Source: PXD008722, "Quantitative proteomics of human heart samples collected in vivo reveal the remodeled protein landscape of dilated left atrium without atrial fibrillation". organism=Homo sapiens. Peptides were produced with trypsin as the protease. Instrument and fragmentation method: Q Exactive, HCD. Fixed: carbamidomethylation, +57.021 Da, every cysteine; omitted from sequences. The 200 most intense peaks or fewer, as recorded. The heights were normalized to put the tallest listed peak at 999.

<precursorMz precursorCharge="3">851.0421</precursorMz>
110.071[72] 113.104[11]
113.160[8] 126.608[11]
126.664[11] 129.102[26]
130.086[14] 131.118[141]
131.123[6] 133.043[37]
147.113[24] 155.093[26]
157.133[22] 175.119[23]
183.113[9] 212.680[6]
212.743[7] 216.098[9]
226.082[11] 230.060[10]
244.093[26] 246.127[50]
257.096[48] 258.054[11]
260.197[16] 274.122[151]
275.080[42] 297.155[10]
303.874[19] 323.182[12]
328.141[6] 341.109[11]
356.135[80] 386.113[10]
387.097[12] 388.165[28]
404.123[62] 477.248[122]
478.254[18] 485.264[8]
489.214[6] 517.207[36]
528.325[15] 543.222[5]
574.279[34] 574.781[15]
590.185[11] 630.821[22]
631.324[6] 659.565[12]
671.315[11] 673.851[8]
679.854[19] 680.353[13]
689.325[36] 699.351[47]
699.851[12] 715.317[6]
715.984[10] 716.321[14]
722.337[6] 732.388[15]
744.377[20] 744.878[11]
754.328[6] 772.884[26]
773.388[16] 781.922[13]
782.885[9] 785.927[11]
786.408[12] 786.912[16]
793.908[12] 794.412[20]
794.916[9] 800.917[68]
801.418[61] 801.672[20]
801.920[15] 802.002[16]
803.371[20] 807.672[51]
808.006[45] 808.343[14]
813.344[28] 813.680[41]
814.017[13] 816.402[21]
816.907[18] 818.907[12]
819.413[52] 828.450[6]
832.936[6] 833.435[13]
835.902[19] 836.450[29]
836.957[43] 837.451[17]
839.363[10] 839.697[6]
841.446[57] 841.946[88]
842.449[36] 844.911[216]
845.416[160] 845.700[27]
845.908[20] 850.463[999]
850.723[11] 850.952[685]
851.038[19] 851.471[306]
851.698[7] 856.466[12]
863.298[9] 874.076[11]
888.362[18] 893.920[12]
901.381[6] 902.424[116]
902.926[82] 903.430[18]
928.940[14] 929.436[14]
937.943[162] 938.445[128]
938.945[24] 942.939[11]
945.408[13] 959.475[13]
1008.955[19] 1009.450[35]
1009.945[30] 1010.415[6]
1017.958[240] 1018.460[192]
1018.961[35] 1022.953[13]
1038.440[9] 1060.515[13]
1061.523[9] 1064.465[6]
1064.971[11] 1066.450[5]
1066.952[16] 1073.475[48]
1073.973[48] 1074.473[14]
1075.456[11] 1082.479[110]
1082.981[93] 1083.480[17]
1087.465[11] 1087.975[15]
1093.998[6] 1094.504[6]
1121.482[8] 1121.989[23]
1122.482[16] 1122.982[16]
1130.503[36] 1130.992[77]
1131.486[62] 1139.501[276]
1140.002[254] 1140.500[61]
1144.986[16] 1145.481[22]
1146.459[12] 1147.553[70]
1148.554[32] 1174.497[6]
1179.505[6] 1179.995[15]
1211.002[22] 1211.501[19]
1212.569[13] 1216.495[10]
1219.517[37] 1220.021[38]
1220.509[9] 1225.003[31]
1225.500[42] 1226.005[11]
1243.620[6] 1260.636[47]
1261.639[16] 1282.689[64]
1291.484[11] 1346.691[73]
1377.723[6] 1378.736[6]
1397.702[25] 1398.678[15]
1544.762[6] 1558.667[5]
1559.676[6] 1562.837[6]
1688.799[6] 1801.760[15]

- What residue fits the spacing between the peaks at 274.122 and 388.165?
  Spacing 114.043 -> asparagine (N), residue mass 114.043.

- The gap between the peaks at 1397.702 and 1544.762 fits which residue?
  The separation is 147.060, consistent with phenylalanine (F) at residue mass 147.068.

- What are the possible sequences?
  LCNECADGSFHLSTRNPDGCLK
Confidence in the match: almost certain

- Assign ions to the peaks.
  immonium H: 110.07
y1-H2O: 129.10
y1-NH3: 130.09
immonium C(cam): 133.04
y1: 147.11
internal NE-CO: 216.10
internal NE-H2O: 226.08
internal NE: 244.09
a2: 246.13
y2: 260.20
b2: 274.12
internal CN: 275.08
internal CNE-H2O: 386.11
b3: 388.17
internal CNE: 404.12
y4: 477.25
y4 isotope: 478.25
a4: 489.21
b4: 517.21
internal PDGCL: 543.22
y10++: 574.28
y10++ isotope: 574.78
y11++: 630.82
y11++ isotope: 631.32
y6-H2O: 671.32
y6: 689.33
y12++: 699.35
y12++ isotope: 699.85
y13++: 772.88
y13++ isotope: 773.39
y7: 803.37
y21+++: 813.34
y21+++ isotope: 813.68
y21+++ 2nd isotope: 814.02
y14++: 816.40
y14++ isotope: 816.91
y15-H2O++: 835.90
y15++: 844.91
y15++ isotope: 845.42
precursor+++: 851.04
b7: 863.30
y16-NH3++: 893.92
y16++: 902.42
y16++ isotope: 902.93
y16++ 2nd isotope: 903.43
y17-H2O++: 928.94
y17-H2O++ isotope: 929.44
y17++: 937.94
y17++ isotope: 938.45
y17++ 2nd isotope: 938.95
y8: 959.48
y18-H2O++: 1008.96
y18-NH3++: 1009.45
y18-NH3++ isotope: 1009.95
y18++: 1017.96
y18++ isotope: 1018.46
y18++ 2nd isotope: 1018.96
y9: 1060.52
y9 isotope: 1061.52
b19++: 1066.45
y19-H2O++: 1073.48
y19-H2O++ isotope: 1073.97
y19-H2O++ 2nd isotope: 1074.47
y19++: 1082.48
y19++ isotope: 1082.98
y19++ 2nd isotope: 1083.48
y20-NH3++: 1130.99
y20-NH3++ isotope: 1131.49
y20++: 1139.50
y20++ isotope: 1140.00
y20++ 2nd isotope: 1140.50
b20++: 1146.46
y10: 1147.55
y10 isotope: 1148.55
y21-NH3++: 1211.00
y21-NH3++ isotope: 1211.50
y21++: 1219.52
y21++ isotope: 1220.02
y11-NH3: 1243.62
y11: 1260.64
y11 isotope: 1261.64
b11: 1291.48
y12: 1397.70
y13: 1544.76